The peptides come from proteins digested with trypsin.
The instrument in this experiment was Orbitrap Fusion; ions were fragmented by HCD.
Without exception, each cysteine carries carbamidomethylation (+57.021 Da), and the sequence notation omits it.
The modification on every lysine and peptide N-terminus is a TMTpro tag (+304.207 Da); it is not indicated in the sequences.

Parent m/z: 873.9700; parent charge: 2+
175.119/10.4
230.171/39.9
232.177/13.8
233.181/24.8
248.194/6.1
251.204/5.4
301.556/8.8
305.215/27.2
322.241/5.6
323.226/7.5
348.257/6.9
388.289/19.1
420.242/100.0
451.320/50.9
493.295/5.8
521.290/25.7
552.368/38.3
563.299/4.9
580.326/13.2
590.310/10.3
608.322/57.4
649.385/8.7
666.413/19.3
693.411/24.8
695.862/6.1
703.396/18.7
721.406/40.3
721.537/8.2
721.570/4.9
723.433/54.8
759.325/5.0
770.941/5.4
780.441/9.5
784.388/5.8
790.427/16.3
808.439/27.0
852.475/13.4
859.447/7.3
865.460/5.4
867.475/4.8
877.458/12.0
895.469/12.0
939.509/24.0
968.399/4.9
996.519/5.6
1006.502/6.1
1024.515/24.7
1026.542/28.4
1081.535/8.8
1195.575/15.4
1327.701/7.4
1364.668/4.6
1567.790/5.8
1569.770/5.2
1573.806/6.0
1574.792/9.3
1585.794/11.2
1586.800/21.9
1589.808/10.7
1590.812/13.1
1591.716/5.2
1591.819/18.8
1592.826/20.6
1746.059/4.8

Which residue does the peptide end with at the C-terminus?
K, that is, lysine.

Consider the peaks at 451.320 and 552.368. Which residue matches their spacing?
That is a gap of 101.048, so it matches threonine (T) (residue mass 101.048).

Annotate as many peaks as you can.
451.320 [y1], 552.368 [y2], 666.413 [y3], 723.433 [y4], 852.475 [y5], 939.509 [y6], 1026.542 [y7], 1327.701 [y10], 420.242 [b1], 521.290 [b2], 608.322 [b3], 721.406 [b4], 808.439 [b5], 895.469 [b6], 1024.515 [b7], 1081.535 [b8], 1195.575 [b9], 649.385 [y3-NH3], 590.310 [b3-H2O], 703.396 [b4-H2O], 790.427 [b5-H2O], 877.458 [b6-H2O], 1006.502 [b7-H2O], 493.295 [a2], 580.326 [a3], 693.411 [a4], 780.441 [a5], 867.475 [a6], 996.519 [a7], 865.460 [precursor-NH3++], 305.215 [whole tag]

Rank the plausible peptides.
DTSLSSEGNTK (confident, 99%)

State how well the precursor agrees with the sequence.
The error is -2.2 ppm, given a calculated m/z of 873.9719.

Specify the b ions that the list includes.
b1, b2, b3, b4, b5, b6, b7, b8 and b9.

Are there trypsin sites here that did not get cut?
No missed sites.